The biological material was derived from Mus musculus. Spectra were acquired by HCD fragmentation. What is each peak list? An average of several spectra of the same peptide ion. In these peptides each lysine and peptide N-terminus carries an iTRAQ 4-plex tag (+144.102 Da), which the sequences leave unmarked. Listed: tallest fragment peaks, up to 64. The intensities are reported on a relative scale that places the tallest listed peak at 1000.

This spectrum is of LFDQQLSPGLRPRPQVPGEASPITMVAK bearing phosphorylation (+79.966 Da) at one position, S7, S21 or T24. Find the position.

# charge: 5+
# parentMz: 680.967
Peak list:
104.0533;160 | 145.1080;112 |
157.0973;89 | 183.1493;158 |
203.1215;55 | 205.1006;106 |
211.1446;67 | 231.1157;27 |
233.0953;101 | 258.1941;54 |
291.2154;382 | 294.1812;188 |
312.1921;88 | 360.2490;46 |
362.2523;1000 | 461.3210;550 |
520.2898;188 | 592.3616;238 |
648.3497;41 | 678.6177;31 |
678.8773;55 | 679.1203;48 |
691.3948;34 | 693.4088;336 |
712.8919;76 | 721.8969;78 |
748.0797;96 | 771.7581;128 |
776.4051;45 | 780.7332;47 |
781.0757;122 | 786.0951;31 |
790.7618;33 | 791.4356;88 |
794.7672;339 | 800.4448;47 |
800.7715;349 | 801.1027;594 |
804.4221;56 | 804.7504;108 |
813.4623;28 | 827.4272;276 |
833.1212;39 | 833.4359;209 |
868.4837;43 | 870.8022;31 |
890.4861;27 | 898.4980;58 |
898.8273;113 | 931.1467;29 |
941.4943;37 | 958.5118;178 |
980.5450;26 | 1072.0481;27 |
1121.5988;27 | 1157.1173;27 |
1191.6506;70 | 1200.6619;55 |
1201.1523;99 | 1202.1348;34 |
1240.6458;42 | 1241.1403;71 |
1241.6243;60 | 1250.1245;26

S7 fits b19+++ at 780.7332 and b20+++ at 804.4221; the alternative, S21, fails to. S7, not T24, is consistent with y5 at 693.4088, b20+++ at 804.4221 and b21+++ at 833.4359. The site is S7: LFDQQLS[Phospho]PGLRPRPQVPGEASPITMVAK.

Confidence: strong
Ions assigned:
291.22 y1
362.25 y2
461.32 y3
592.36 y4
693.41 y5
258.19 b1
520.29 b3
648.35 b4
776.41 b5
780.73 b19+++
804.42 b20+++
833.44 b21+++
958.51 b7-H3PO4
691.39 b11-H3PO4++
183.15 internal PI-CO
203.12 internal MV-CO
205.10 internal TM-CO
211.14 internal PI
231.12 internal MV
233.10 internal TM
294.18 internal PIT-H2O
312.19 internal PIT
104.05 immonium M
145.11 cleaved tag
781.08 b19+++ 13C
804.75 b20+++ 13C